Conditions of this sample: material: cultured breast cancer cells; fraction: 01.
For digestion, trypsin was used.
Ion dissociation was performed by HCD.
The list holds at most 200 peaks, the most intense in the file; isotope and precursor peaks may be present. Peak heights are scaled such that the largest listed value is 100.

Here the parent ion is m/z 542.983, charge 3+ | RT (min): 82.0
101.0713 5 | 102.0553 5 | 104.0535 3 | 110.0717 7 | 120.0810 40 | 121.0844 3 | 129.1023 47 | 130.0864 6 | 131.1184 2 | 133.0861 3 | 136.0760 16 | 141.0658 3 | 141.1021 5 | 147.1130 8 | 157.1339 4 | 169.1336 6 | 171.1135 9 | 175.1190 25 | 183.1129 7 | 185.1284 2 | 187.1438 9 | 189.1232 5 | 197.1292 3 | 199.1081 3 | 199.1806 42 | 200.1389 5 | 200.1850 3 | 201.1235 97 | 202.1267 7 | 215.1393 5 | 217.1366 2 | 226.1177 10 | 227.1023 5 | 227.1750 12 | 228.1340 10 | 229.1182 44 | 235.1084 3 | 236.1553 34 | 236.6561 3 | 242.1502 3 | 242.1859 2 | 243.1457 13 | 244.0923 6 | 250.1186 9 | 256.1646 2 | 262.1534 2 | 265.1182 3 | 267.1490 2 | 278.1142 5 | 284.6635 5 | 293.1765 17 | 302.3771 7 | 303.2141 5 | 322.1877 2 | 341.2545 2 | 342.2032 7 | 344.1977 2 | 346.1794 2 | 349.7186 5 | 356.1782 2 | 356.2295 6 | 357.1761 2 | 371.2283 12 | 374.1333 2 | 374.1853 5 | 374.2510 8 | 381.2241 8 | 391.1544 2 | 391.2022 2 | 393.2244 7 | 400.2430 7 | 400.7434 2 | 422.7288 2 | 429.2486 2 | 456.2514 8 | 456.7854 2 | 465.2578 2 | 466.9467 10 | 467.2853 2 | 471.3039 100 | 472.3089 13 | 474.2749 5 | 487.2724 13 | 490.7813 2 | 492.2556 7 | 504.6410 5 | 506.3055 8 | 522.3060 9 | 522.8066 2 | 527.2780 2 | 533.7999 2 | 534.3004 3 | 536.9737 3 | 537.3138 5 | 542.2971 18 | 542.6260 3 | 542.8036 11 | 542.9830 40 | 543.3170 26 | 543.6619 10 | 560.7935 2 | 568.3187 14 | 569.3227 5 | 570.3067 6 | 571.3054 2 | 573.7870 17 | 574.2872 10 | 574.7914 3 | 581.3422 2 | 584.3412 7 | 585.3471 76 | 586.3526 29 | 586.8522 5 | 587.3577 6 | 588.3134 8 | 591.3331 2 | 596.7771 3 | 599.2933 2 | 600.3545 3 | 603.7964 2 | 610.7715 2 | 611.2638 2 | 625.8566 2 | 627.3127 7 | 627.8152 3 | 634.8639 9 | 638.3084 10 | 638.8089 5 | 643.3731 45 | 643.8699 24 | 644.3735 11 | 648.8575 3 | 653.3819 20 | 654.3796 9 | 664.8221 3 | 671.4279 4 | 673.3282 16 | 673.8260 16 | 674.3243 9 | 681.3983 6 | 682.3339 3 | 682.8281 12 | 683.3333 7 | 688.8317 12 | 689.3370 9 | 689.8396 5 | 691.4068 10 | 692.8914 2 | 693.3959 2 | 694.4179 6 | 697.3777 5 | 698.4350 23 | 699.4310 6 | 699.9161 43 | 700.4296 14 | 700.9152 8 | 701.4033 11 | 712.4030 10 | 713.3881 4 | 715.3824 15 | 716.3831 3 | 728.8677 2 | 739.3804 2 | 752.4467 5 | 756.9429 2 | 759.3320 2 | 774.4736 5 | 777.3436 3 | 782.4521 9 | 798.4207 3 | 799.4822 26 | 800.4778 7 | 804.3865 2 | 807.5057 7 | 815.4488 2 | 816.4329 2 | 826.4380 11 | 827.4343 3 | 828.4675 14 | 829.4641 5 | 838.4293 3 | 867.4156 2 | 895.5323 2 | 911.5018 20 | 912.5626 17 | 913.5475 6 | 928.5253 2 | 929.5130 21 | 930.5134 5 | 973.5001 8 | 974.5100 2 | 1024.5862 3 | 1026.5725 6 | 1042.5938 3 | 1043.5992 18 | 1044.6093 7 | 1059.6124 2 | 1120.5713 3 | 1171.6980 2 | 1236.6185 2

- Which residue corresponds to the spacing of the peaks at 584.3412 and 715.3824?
  Delta = 131.0412; match: methionine (M) (residue mass 131.0405).

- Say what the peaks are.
  471.3039 [y4+], 201.1235 [a2+], 585.3471 [y5+], 643.3731 [y11++], 229.1182 [b2+], 699.9161 [y12++], 199.1806 [int LI-CO], 542.9830 [p+++], 236.1553 [y4++], 586.3526 [y5+ 13C], 799.4822 [y7+], 543.3170 [p+++ 13C], 175.1190 [y1+], 643.8699 [y11++ 13C], 698.4350 [y6+], 929.5130 [b8+], 911.5018 [b8-H2O+], 1043.5992 [y9+], 912.5626 [y8+], 293.1765 [y5++], 715.3824 [b6+], 568.3187 [y5-NH3+], 828.4675 [b7+], 487.2724 [int INKM], 243.1457 [int NK], 472.3089 [y4+ 13C], 227.1750 [int LI], 644.3735 [y11++ 13C2], 466.9467 [y12+++], 691.4068 [y12-NH3++], 228.1340 [int IN], 522.3060 [y9++], 634.8639 [y11-NH3++], 782.4521 [y7-NH3+], 187.1438 [int LT-CO], 374.2510 [y3+], 342.2032 [b3+], 202.1267 [a2+ 13C], 400.2430 [y7++], 1044.6093 [y9+ 13C], 584.3412 [b5+], 681.3983 [y6-NH3+], 356.2295 [int INK], 587.3577 [y5+ 13C2], 1026.5725 [y9-NH3+], 570.3067 [b10-NH3++], 504.6410 [y13+++], 697.3777 [b6-H2O+], 569.3227 [y5-NH3+ 13C], 349.7186 [y6++], 374.1853 [int NKM], 537.3138 [p-NH3+++], 215.1393 [int LT], 930.5134 [b8+ 13C], 829.4641 [b7+ 13C], 284.6635 [y5-NH3++], 474.2749 [int KMLT], 303.2141 [y2+], 200.1389 [int AK], 1042.5938 [b9+], 236.6561 [y4++ 13C], 104.0535 [imm. M], 716.3831 [b6+ 13C], 200.1850 [int LI-CO 13C], 1024.5862 [b9-H2O+], 197.1292 [int LT-H2O], 895.5323 [y8-NH3+], 429.2486 [y11+++], 456.7854 [y8++], 346.1794 [int MLT], 522.8066 [y9++ 13C], 400.7434 [y7++ 13C], 465.2578 [b8++], 1171.6980 [y10+], 467.2853 [y12+++ 13C]

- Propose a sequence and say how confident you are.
  #1 DLINKMLTINPAKR | confident